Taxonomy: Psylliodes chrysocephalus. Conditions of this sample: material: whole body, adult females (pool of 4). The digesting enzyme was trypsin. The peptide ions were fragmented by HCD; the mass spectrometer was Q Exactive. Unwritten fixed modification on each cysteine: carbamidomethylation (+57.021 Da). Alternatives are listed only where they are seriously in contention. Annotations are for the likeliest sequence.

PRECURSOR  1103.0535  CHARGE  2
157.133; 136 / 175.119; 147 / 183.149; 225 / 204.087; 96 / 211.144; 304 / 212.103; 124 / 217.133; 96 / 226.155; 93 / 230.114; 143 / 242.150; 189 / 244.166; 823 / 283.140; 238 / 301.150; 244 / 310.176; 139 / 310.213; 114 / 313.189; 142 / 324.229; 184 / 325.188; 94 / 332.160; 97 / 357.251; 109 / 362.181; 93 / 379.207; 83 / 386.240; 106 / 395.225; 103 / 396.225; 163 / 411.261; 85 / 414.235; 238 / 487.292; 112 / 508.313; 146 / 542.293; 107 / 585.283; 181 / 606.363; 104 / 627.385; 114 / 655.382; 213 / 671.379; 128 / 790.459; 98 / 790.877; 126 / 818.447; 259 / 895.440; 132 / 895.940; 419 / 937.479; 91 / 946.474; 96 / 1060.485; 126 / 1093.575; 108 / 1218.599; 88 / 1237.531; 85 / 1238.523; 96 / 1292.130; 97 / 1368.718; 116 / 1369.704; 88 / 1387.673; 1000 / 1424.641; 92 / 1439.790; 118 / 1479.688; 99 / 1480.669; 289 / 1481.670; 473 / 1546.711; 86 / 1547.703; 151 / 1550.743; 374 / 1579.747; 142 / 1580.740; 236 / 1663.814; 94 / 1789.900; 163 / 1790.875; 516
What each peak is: a2 at 217.133, y2 at 310.176, int(PLL) at 324.229, b3 at 332.160, int(PSPL) at 395.225, int(SPLL) at 411.261, int(PLLY) at 487.292, int(PSPLL) at 508.313, b5 at 542.293, a6 at 627.385, b6 at 655.382, int(PSPLLY) at 671.379, b7 at 818.447, y16(2+) at 937.479, y12 at 1387.673, b13 at 1479.688, y13 at 1550.743, b14 at 1580.740, y14 at 1663.814
Likeliest peptide: FPSPLLYPGETYNTTTIYK (90%)
Formula: C105H153N21O31
Calculated monoisotopic mass: 2204.1041 Da
Mass error: -5.3 ppm
Cleavages seen: 7 of 18
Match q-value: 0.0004
Protein's organism: Psylliodes chrysocephalus